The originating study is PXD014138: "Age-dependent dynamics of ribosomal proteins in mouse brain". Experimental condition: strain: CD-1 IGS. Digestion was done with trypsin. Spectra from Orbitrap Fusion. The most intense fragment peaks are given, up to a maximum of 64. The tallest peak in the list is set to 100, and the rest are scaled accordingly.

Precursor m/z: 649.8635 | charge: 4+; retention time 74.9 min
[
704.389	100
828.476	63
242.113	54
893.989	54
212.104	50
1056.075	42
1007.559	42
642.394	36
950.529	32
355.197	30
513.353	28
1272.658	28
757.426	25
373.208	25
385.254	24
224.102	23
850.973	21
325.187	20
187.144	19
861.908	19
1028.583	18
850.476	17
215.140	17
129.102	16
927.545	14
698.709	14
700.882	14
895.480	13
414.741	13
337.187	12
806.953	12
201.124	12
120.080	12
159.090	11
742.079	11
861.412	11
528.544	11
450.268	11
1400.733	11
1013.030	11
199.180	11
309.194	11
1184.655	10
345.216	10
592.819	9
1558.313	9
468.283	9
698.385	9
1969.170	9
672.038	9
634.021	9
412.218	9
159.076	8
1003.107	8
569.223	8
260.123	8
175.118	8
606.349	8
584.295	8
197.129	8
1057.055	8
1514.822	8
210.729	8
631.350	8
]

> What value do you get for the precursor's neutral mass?
By the relation M = (m/z − 1.00728) × 4, M is 2595.425 Da.

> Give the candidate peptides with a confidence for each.
#1 GTTLIPNLSSVLKDETVWEKPLR, high, 99%

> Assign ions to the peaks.
b2+ = 159.08, immonium W = 159.09, y1+ = 175.12, internal TL-CO = 187.14, internal TL-H2O = 197.13, internal LS = 201.12, internal PN = 212.10, internal TL = 215.14, b3-H2O+ = 242.11, b3+ = 260.12, internal IPN = 325.19, a4+ = 345.22, b4-H2O+ = 355.20, b4+ = 373.21, y3+ = 385.25, internal PNLS = 412.22, y6++ = 414.74, b5-H2O+ = 468.28, y4+ = 513.35, y16+++ = 634.02, y5+ = 642.39, y17+++ = 672.04, y11++ = 700.88, y18+++ = 704.39, y19+++ = 742.08, y12++ = 757.43, y13++ = 806.95, y6+ = 828.48, y14++ = 850.48, y14++ M+1 = 850.97, y15++ = 893.99, y7+ = 927.55, y16++ = 950.53, y17++ = 1007.56, y8+ = 1028.58, y18++ = 1056.08, y10+ = 1272.66, y11+ = 1400.73

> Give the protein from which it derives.
Cytochrome P450 2D26 (Cyp2d26, Q8CIM7), residues 395 to 417.

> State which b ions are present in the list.
b2, b3 and b4.